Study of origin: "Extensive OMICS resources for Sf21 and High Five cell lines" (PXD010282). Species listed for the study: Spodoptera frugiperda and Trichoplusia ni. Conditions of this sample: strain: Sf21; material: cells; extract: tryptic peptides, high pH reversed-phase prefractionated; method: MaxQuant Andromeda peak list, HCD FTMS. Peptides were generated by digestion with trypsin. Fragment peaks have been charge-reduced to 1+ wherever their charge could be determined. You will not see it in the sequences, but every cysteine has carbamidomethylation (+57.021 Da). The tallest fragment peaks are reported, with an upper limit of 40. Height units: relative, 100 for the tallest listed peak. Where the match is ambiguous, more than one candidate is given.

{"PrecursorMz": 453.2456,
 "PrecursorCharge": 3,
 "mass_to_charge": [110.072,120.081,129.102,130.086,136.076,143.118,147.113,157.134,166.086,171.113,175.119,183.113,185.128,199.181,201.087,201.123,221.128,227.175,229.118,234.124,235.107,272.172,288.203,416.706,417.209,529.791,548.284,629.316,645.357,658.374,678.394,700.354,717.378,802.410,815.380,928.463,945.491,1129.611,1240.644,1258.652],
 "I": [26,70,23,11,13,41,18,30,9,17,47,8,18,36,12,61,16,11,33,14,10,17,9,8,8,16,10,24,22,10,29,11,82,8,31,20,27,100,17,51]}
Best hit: VEALLDAW[Dioxidation]RPR 85%
Chemical formula: C60H96N18O18
Precursor error: -0.0 ppm
Cleavages seen: 8 of 10
Neutral mass: 1356.715 Da
Order taken from the database: A7-R9
Identified fragments:
| m/z | ion |
|---|---|
| 1129.611 | y9 |
| 717.378 | y5 |
| 201.123 | a2 |
| 1258.652 | y10 |
| 175.119 | y1 |
| 199.181 | internal LL-CO |
| 229.118 | b2 |
| 815.380 | y6-NH3 |
| 157.134 | internal AL-CO |
| 945.491 | y7 |
| 629.316 | y4-NH3 |
| 928.463 | y7-NH3 |
| 185.128 | internal AL |
| 1240.644 | y10-H2O |
| 272.172 | y2 |
| 529.791 | y8++ |
| 201.087 | internal EA |
| 227.175 | internal LL |
| 700.354 | y5-NH3 |
| 417.209 | y6++ isotope |
| 416.706 | y6++ |